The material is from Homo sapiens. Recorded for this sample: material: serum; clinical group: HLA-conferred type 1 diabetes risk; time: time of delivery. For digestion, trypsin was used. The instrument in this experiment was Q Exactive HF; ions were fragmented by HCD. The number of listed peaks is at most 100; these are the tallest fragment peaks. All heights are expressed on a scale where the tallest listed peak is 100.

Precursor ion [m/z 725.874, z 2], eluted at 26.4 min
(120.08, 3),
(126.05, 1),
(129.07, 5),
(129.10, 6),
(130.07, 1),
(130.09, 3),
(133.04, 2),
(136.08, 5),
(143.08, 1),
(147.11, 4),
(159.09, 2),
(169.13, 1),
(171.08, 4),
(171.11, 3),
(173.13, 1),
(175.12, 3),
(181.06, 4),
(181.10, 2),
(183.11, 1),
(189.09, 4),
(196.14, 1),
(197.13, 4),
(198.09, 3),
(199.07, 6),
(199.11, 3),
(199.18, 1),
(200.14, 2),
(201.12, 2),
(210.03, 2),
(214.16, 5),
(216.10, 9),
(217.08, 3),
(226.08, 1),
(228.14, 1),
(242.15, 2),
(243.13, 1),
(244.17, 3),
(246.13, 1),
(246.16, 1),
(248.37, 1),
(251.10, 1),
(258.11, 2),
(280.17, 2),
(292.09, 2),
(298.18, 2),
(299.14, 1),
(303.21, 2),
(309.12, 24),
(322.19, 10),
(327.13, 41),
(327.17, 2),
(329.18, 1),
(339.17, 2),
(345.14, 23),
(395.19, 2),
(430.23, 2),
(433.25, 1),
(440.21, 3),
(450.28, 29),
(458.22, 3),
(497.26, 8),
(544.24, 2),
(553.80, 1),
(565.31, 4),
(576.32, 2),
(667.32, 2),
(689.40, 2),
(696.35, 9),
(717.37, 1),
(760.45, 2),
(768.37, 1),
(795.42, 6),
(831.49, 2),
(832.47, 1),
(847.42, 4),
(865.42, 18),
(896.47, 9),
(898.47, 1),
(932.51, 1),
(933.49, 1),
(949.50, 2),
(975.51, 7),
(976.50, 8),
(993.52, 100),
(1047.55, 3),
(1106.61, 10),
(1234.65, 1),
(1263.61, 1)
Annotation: 147.11 = y1; 303.21 = y2; 450.28 = y3; 565.31 = y4; 696.35 = y5; 795.42 = y6; 896.47 = y7; 993.52 = y8; 497.26 = y8^2; 1106.61 = y9; 553.80 = y9^2; 1234.65 = y10; 217.08 = b2; 345.14 = b3; 458.22 = b4; 129.10 = y1-H2O; 130.09 = y1-NH3; 433.25 = y3-NH3; 975.51 = y8-H2O; 976.50 = y8-NH3; 199.07 = b2-H2O; 327.13 = b3-H2O; 440.21 = b4-H2O; 189.09 = a2; 430.23 = a4; 171.11 = int. PT-CO; 173.13 = int. TV-CO; 181.10 = int. PT-H2O; 183.11 = int. TV-H2O; 198.09 = int. SQ-H2O; 199.11 = int. PT; 201.12 = int. TV; 214.16 = int. QL-CO; 216.10 = int. SQ; 242.15 = int. QL; 280.17 = int. PTV-H2O; 298.18 = int. PTV; 329.18 = int. SQL; 544.24 = int. PTVMD; 120.08 = imm(F)
First choice: ESQLPTVMDFRK - firm
Molecular formula: C63H103N17O20S; Calculated monoisotopic mass: 1449.7286 Da; Intensity explained: 71%; Bonds covered: 10 of 11; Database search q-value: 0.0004; Species: Homo sapiens; Measured neutral mass: 1449.733 Da; Order taken from the database: E1-S2